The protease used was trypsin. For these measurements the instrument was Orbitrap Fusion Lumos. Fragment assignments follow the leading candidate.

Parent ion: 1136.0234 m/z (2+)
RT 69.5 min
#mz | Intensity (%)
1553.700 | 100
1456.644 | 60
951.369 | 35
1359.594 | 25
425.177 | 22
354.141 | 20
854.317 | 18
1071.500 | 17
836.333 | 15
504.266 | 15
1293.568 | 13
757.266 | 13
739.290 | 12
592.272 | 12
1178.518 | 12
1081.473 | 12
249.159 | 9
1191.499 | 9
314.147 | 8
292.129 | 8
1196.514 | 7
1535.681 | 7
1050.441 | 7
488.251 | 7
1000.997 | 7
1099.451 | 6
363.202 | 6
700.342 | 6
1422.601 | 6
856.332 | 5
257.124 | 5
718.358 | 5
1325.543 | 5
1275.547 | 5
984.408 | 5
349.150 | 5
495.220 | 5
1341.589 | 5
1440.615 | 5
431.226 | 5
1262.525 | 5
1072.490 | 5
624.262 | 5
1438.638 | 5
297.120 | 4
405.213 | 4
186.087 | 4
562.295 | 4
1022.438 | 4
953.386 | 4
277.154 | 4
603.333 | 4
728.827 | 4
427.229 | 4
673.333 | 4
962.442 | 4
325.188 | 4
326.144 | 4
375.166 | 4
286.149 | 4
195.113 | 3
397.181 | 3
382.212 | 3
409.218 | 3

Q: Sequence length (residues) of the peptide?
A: The peptide has 23 residues.

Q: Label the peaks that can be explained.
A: y4 = 504.266; y5 +V = 603.333; y8 +EDD = 962.442; y11 +GGD = 1191.499; y12 +A = 1262.525; y13 +P = 1359.594; y14 +P = 1456.644; y14²⁺ = 728.827; b2 +LY = 277.154; b3 +Q = 405.213; b8 = 718.358; b17 = 1553.700; y13-H2O = 1341.589; b8-H2O = 700.342; b17-H2O = 1535.681; a2 = 249.159; int QG = 186.087; int PP = 195.113; int QGA = 257.124; int YQ = 292.129; int QGAG = 314.147; int YQG = 349.150; int APPP = 363.202; int PPAGGD = 495.220

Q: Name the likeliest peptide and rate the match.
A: LYQGAGGAPPPAGGDEDDVKDEL
P(correct): 0.99

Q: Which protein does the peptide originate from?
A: Uncharacterized protein (g.33059, A0A1B6FP92, Cuerna arida), residues 637 to 659.